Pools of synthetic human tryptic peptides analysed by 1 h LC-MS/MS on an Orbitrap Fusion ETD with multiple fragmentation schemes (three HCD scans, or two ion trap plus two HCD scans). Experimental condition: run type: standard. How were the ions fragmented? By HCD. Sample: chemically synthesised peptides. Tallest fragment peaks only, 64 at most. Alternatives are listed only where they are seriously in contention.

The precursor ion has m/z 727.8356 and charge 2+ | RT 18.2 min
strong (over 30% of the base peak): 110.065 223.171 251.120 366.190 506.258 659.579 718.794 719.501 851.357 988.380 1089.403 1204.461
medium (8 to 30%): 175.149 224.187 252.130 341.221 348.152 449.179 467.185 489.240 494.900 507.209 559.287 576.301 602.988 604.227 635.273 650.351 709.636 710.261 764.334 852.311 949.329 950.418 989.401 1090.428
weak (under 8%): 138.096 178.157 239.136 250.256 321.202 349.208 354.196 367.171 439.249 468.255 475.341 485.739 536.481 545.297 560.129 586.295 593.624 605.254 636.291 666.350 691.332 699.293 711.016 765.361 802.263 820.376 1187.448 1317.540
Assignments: 489.240 y4-NH3
Best match: HLDTHSEEPAYR, 60%
Measured neutral mass: 1453.657 Da